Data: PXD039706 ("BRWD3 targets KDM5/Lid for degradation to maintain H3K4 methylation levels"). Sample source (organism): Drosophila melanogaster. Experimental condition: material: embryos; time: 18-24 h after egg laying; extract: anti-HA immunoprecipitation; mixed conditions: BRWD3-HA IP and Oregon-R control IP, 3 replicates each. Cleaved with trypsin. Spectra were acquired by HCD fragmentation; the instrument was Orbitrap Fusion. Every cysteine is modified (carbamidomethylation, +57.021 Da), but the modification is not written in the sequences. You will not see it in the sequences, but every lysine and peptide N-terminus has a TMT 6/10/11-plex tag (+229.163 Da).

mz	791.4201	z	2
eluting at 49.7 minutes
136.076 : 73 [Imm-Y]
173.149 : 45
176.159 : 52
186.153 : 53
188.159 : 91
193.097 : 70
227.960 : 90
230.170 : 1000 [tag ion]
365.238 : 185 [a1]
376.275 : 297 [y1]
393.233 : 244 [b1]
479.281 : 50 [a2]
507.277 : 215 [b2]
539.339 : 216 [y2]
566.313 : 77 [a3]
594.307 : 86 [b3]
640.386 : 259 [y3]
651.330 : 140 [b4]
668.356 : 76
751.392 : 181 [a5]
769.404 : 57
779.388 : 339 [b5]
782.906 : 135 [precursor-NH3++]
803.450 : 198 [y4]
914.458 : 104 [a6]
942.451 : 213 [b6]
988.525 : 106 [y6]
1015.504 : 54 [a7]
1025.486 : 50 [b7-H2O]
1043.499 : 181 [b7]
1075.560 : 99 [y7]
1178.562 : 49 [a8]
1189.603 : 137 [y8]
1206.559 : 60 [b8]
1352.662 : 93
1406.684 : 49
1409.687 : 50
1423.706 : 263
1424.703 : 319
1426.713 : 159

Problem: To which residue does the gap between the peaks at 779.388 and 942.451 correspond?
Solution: The interval measures 163.063 and matches tyrosine (Y), residue mass 163.063.

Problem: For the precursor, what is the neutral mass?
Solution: The neutral mass is 1580.826 Da, from (m/z − 1.00728) × 2.

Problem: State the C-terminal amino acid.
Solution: K = lysine.

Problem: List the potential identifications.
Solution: YNSGQYTYK (0.99)

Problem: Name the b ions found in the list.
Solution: b1, b2, b3, b4, b5, b6, b7 and b8.

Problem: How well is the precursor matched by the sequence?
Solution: That is an error of +1.0 ppm, since the calculated m/z is 791.4193.

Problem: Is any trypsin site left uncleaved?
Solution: No missed cleavages.